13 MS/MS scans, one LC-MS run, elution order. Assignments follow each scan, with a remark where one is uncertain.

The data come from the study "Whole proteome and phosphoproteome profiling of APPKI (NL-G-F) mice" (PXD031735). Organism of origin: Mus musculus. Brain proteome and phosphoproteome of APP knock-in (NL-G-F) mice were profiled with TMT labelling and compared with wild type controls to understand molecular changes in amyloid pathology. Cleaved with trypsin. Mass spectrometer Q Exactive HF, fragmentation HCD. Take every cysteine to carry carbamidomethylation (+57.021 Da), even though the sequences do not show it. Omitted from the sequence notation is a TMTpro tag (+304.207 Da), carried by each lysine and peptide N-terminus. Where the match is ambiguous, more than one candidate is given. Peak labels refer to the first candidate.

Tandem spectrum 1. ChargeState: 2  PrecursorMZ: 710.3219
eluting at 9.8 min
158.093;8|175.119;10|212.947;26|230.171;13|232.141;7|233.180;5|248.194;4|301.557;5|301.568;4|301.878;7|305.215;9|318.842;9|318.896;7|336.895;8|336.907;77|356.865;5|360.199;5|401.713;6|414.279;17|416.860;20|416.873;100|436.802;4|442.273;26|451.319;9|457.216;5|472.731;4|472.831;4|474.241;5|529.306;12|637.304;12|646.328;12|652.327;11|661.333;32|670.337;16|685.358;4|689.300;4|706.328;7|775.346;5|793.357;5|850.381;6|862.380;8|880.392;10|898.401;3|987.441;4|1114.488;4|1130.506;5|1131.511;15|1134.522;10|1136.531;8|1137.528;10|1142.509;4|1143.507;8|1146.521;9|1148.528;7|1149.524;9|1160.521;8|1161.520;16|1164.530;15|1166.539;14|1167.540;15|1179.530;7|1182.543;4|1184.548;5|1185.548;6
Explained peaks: 158.09: y1-NH3 | 175.12: y1 | 232.14: y2 | 305.22: whole tag | 360.20: y3 | 414.28: a1 | 442.27: b1 | 457.22: y4-NH3 | 474.24: y4 | 529.31: b2 | 637.30: y5 | 661.33: precursor-H3PO4++ | 685.36: b4-H3PO4 | 706.33: y6-H3PO4 | 793.36: y7-H3PO4 | 880.39: y8-H3PO4
Best hit: HSSS[Phospho]YNQGR (strong, 90%); HSS[Phospho]SYNQGR (very weak, 5%)
Theoretical neutral mass: 1418.6264 Da | Mass error: +2.0 ppm | Intensity explained: 23%

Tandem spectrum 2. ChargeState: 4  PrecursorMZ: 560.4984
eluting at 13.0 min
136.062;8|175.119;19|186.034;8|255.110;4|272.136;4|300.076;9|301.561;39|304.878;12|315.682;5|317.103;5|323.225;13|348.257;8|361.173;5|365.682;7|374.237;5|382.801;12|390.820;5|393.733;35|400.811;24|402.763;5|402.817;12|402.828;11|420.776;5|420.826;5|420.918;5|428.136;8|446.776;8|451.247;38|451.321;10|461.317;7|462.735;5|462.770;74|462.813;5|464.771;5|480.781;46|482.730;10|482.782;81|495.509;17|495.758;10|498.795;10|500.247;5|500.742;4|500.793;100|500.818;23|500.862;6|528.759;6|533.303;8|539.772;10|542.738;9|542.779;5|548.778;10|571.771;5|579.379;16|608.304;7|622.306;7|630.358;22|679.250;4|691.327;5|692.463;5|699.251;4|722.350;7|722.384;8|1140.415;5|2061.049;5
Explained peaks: 175.12: y1 | 315.68: y6++ | 393.73: y7++ | 451.25: y8++ | 461.32: b1 | 500.25: y9-NH3++ | 533.30: y5 | 630.36: y6
Best hit: RHS[Phospho]SGS[Phospho]M[Oxidation]DDRPSISAR (very weak, 30%); RHS[Phospho]S[Phospho]GSM[Oxidation]DDRPSISAR (very weak, 30%); RHSS[Phospho]GS[Phospho]M[Oxidation]DDRPSISAR (very weak, 30%)

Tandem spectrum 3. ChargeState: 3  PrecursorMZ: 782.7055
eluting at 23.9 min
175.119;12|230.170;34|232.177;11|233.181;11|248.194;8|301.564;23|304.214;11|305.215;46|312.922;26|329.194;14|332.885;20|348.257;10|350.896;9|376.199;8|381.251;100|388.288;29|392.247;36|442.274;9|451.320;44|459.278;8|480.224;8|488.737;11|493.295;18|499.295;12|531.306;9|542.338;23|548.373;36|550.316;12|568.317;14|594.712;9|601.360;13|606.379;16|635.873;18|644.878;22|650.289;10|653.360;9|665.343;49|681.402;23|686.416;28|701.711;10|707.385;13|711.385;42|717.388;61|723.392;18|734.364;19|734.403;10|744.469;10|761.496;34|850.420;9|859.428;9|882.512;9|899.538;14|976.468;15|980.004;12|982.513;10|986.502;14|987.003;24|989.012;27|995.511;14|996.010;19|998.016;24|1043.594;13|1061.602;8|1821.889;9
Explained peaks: 304.21: y2++ | 305.22: whole tag | 381.25: y4++ | 392.25: b1 | 451.32: y1 | 459.28: y6-H3PO4++ | 493.30: b2 | 531.31: y8-H3PO4++ | 550.32: b3 | 665.34: b4 | 734.36: b5-H3PO4 | 744.47: y4-NH3 | 761.50: y4 | 976.47: b7-H3PO4 | 1061.60: y8-H3PO4
Best hit: STGDS[Phospho]QNLGSSS[Phospho]PGRK (moderate, 80%); STGDS[Phospho]QNLGSS[Phospho]SPGRK (very weak, 15%)

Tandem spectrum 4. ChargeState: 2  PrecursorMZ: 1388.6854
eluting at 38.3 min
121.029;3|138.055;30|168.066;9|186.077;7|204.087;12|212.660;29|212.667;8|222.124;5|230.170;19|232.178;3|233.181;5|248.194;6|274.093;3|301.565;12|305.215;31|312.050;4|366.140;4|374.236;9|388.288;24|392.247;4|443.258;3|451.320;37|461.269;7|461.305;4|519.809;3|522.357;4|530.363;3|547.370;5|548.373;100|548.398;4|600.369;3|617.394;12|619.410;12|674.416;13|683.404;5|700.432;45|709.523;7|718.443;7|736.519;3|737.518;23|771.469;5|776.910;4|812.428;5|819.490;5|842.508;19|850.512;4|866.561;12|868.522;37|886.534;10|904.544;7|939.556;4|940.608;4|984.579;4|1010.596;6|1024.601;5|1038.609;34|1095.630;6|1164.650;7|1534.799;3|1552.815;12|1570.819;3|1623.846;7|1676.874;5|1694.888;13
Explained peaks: 305.22: whole tag | 451.32: y1 | 530.36: y2-H2O | 548.37: y2 | 617.39: y3-H3PO4 | 709.52: a1 | 718.44: y4-H3PO4 | 737.52: b1 | 776.91: b10-H3PO4++ | 812.43: b11-H3PO4++ | 866.56: b2 | 886.53: y6-H3PO4 | 1038.61: b4 | 1095.63: b5 | 1164.65: b6-H3PO4 | 1552.82: b10-H3PO4 | 1623.85: b11-H3PO4 | 1694.89: b12-H3PO4
Best hit: KEGDGS[Phospho]ATTDAAPATS[Phospho]PK (weak, 60%); KEGDGSAT[Phospho]TDAAPATS[Phospho]PK (very weak, 20%); KEGDGSATT[Phospho]DAAPATS[Phospho]PK (very weak, 15%)

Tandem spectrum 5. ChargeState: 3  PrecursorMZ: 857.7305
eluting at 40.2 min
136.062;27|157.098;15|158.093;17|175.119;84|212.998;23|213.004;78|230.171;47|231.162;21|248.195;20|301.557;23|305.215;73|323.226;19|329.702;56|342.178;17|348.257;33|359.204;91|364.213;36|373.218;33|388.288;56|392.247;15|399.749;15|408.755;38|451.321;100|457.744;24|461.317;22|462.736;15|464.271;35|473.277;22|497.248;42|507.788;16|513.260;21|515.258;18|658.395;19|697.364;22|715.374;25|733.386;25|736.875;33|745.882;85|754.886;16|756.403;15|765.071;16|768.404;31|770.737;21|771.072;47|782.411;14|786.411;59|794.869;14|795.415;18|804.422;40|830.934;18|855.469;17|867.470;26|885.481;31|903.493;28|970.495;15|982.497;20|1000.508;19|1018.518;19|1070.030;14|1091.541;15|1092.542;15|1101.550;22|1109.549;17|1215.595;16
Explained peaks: 158.09: y1-NH3 | 175.12: y1 | 231.16: b1++ | 305.22: whole tag | 329.70: b3-H3PO4++ | 342.18: y3-NH3 | 359.20: y3 | 373.22: b4-H3PO4++ | 461.32: b1 | 462.74: b5-H2O++ | 473.28: b6-H3PO4++ | 513.26: b6-H2O++ | 515.26: y5-H3PO4 | 658.40: b3-H3PO4 | 715.37: y7-H3PO4 | 745.88: b11-H3PO4++ | 786.41: y8-H3PO4 | 794.87: b11++ | 795.42: b12-H3PO4++ | 830.93: b13-H3PO4++ | 885.48: y9-H3PO4 | 1000.51: y10-H3PO4 | 1215.60: y12-H3PO4
Best hit: RQS[Phospho]SVTSQSQDVASLSS[Phospho]PSR (strong, 85%); RQS[Phospho]SVTSQSQDVASLS[Phospho]SPSR (very weak, 10%)
Theoretical neutral mass: 2570.1699 Da | Mass error: -0.1 ppm | Intensity explained: 41%

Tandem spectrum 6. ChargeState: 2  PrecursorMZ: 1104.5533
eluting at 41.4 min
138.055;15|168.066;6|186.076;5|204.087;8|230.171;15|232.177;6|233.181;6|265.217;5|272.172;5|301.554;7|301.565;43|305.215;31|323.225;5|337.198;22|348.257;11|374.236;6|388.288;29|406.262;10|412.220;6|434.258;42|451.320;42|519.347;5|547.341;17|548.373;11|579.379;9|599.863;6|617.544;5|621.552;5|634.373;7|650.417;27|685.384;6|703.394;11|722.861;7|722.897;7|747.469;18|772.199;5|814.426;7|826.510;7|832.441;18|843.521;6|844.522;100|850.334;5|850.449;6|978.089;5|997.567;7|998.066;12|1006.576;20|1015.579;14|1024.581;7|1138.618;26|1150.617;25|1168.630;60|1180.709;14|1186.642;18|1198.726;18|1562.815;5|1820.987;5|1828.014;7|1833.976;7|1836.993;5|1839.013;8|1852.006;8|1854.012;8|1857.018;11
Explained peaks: 305.22: whole tag | 406.26: a1 | 434.26: b1 | 451.32: y1 | 519.35: a2 | 547.34: b2 | 579.38: y2 | 634.37: b3 | 650.42: y3 | 703.39: b4-H3PO4 | 747.47: y4 | 832.44: b5-H3PO4 | 844.52: y5 | 1180.71: y8-H3PO4
Best hit: ELSS[Phospho]EPRT[Phospho]PPAQK (strong, 95%)
Theoretical neutral mass: 2207.0886 Da | Mass error: +1.6 ppm | Intensity explained: 39%

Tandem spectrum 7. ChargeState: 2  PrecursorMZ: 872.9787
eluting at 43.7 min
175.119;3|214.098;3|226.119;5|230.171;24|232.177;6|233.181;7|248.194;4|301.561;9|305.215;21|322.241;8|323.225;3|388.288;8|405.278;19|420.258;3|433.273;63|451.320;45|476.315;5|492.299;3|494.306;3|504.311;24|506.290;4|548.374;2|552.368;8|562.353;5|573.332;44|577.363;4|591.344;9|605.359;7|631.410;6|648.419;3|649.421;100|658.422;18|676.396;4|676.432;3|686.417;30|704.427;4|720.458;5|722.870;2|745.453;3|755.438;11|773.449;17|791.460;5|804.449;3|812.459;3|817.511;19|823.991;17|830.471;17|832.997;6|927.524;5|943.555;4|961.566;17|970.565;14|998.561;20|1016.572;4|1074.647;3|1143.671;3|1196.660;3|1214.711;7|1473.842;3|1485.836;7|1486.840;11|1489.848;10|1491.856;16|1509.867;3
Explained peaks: 226.12: internal GPA | 305.22: whole tag | 405.28: a1 | 433.27: b1 | 451.32: y1 | 476.32: a2 | 504.31: b2 | 552.37: y2 | 573.33: b3-H3PO4 | 631.41: y3-H2O | 649.42: y3 | 686.42: b4-H3PO4 | 720.46: y4 | 773.45: b5-H3PO4 | 817.51: y5 | 823.99: precursor-H3PO4++ | 830.47: b6-H3PO4 | 927.52: b7-H3PO4 | 943.56: y7-H2O | 961.57: y7 | 998.56: b8-H3PO4 | 1074.65: y8 | 1143.67: y9-H3PO4 | 1196.66: b10-H3PO4 | 1214.71: y10-H3PO4
Best hit: QAS[Phospho]ISGPAPTK (moderate, 80%); QASIS[Phospho]GPAPTK (very weak, 20%)

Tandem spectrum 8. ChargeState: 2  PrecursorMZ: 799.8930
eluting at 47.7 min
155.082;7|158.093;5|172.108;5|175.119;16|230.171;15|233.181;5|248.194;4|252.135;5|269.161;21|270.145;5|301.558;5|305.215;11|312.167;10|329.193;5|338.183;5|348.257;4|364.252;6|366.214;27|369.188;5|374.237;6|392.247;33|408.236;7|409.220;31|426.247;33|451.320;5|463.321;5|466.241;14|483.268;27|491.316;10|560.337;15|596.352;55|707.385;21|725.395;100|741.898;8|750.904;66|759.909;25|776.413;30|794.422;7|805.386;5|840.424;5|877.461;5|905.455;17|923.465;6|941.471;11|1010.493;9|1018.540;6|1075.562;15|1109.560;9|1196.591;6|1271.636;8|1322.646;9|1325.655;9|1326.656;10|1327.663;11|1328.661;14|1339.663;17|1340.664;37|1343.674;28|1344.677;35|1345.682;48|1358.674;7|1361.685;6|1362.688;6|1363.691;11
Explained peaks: 155.08: internal GP | 158.09: y1-NH3 | 175.12: y1 | 252.14: internal GPP | 305.22: whole tag | 312.17: y3-NH3 | 329.19: y3 | 364.25: a1 | 392.25: b1 | 408.24: y4-H2O | 409.22: y4-NH3 | 426.25: y4 | 463.32: a2 | 466.24: y5-NH3 | 483.27: y5 | 491.32: b2 | 560.34: b3-H3PO4 | 596.35: y6 | 707.39: y7-H2O | 725.40: y7 | 750.90: precursor-H3PO4++ | 776.41: b5-H3PO4 | 840.42: y8 | 905.46: b6-H3PO4 | 923.47: y9-H2O | 941.47: y9 | 1010.49: y10-H3PO4 | 1018.54: b7-H3PO4 | 1075.56: b8-H3PO4 | 1109.56: y11-H3PO4
Best hit: SVS[Phospho]TDELGPPGR (strong, 95%)
Theoretical neutral mass: 1597.7674 Da | Mass error: +2.6 ppm | Intensity explained: 58%

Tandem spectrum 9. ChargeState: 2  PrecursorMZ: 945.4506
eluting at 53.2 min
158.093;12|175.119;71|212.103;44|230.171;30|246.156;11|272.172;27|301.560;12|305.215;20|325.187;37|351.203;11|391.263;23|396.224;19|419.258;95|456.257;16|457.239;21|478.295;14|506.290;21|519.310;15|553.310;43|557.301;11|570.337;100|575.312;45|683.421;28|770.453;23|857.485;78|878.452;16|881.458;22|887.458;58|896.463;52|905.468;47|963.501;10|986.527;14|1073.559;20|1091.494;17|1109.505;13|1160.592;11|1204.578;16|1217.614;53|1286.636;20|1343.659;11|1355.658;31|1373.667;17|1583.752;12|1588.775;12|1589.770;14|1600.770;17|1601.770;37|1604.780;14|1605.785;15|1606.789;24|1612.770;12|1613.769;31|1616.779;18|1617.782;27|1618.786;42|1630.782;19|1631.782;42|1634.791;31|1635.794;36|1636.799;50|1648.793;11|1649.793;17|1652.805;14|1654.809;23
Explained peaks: 158.09: y1-NH3 | 175.12: y1 | 212.10: internal PN | 246.16: y2 | 305.22: whole tag | 325.19: internal LPN | 391.26: a1 | 396.22: internal PNLA | 419.26: b1 | 456.26: y4-NH3 | 478.30: a2 | 506.29: b2 | 553.31: y5-NH3 | 570.34: y5 | 575.31: b3-H3PO4 | 683.42: y6 | 770.45: y7 | 857.49: y8 | 896.46: precursor-H3PO4++ | 986.53: y9 | 1073.56: y10 | 1109.51: b9-H3PO4 | 1160.59: y11 | 1217.61: y12 | 1286.64: y13-H3PO4 | 1373.67: y14-H3PO4
Best hit: NSS[Phospho]GSSESSLPNLAR (very strong, 98%)
Theoretical neutral mass: 1888.8852 Da | Mass error: +0.7 ppm | Intensity explained: 51%

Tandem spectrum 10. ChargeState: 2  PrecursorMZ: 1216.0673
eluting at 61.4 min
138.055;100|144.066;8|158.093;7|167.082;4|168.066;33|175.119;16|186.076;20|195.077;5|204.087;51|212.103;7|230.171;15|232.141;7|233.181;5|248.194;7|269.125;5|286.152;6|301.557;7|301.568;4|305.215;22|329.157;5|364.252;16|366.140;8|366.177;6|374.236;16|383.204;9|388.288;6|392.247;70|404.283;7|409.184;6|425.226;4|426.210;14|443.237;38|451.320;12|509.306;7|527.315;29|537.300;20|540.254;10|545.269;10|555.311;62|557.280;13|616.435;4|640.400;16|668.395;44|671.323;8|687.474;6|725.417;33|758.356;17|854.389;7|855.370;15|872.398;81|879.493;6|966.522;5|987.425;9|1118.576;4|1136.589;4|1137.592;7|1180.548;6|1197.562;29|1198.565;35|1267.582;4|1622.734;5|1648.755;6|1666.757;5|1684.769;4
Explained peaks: 158.09: y1-NH3 | 175.12: y1 | 212.10: internal NP | 232.14: y2 | 269.13: internal PNG | 305.22: whole tag | 329.16: y3-NH3 | 364.25: a1 | 392.25: b1 | 425.23: y4-H2O | 426.21: y4-NH3 | 443.24: y4 | 527.32: a2 | 537.30: b2-H2O | 540.25: y5-NH3 | 555.31: b2 | 557.28: y5 | 640.40: a3 | 668.40: b3 | 671.32: y6 | 725.42: b4 | 758.36: y7 | 854.39: y8-H2O | 855.37: y8-NH3 | 872.40: y8 | 879.49: b6 | 966.52: b7 | 987.43: y9 | 1136.59: b9-H3PO4 | 1197.56: y11 | 1198.57: y11 iso1
Best hit: SYLGPGSTS[Phospho]PLDNSNNPNGR (moderate, 80%); SYLGPGST[Phospho]SPLDNSNNPNGR (very weak, 15%)

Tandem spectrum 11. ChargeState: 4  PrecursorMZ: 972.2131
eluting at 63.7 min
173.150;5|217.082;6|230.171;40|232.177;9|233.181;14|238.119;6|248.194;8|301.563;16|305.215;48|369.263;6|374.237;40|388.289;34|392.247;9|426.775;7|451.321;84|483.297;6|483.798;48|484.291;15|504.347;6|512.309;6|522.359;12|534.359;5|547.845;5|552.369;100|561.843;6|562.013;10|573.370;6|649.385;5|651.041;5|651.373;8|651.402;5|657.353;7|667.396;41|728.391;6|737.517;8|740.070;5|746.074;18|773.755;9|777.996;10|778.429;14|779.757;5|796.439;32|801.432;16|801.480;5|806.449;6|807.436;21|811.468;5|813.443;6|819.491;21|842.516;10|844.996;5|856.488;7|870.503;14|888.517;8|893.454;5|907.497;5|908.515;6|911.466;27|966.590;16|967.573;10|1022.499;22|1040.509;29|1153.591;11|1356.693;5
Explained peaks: 305.22: whole tag | 369.26: b1++ | 451.32: y1 | 483.80: b3++ | 737.52: b1 | 966.59: b3
Best hit: KNDMDEPPPLDY[Phospho]GS[Phospho]GEDDGKSDK (very weak, 35%); KNDMDEPPPLDYGS[Phospho]GEDDGKS[Phospho]DK (very weak, 15%); KNDMDEPPPLDY[Phospho]GSGEDDGKS[Phospho]DK (very weak, 10%); other (weak, 40%)

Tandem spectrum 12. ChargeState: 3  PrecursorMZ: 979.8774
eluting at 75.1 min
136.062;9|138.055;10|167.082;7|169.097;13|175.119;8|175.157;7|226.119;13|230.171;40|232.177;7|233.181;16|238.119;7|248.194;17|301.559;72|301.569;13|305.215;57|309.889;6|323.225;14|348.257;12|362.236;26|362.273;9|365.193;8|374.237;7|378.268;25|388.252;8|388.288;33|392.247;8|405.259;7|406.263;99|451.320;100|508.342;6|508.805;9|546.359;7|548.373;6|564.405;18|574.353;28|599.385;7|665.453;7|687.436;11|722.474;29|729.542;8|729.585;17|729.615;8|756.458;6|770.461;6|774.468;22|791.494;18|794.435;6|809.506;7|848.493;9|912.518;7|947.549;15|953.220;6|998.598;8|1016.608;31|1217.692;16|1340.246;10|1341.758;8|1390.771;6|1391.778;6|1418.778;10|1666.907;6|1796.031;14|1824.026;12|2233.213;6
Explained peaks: 169.10: internal PA | 226.12: internal PQ | 305.22: whole tag | 378.27: a1 | 406.26: b1 | 451.32: y1 | 508.81: y7-H3PO4++ | 546.36: a3 | 564.41: y2 | 574.35: b3 | 665.45: y3 | 687.44: b4 | 722.47: y4 | 756.46: b5-H2O | 774.47: b5 | 791.49: y5-H3PO4 | 848.49: b13++ | 912.52: b14++ | 1016.61: y7-H3PO4 | 1217.69: y20-H3PO4++ | 1796.03: a14 | 1824.03: b14
Best hit: TPALSPQRPLTTQQPQS[Phospho]GTLK (very strong, 99%)
Theoretical neutral mass: 2936.5982 Da | Mass error: +4.2 ppm | Intensity explained: 52% | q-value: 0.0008

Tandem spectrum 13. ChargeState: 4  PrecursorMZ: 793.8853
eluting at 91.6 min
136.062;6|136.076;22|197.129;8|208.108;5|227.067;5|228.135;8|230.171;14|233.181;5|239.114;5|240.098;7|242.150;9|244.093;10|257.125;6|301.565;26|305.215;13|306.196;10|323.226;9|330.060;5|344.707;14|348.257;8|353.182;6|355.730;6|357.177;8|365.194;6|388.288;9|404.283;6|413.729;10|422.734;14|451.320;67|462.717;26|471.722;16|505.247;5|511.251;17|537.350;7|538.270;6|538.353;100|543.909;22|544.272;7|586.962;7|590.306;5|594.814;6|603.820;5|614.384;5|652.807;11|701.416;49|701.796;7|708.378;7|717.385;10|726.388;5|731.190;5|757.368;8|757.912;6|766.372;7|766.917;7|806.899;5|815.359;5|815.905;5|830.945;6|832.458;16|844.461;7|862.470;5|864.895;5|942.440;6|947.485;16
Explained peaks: 136.08: Imm-Y | 228.14: internal LN | 242.15: internal QL | 244.09: internal QD | 257.13: internal QQ | 305.22: whole tag | 344.71: b4-H3PO4++ | 348.26: a1 | 357.18: internal LQD | 365.19: internal HLN | 451.32: y1 | 471.72: b6-H3PO4++ | 538.27: y6++ | 538.35: y2 | 543.91: b11+++ | 590.31: internal PQHLN | 594.81: y7++ | 652.81: b9-H3PO4++ | 701.42: y3 | 701.80: b9++ | 766.37: b11-H3PO4++ | 815.36: b11++ | 815.91: b12-H3PO4++ | 832.46: y4 | 864.90: b12++ | 942.44: b6-H3PO4 | 947.49: y5
Best hit: ARSS[Phospho]SS[Phospho]PQHLNVQQLQDMYSK (weak, 55%); ARS[Phospho]SSS[Phospho]PQHLNVQQLQDMYSK (very weak, 25%); ARSS[Phospho]S[Phospho]SPQHLNVQQLQDMYSK (very weak, 10%)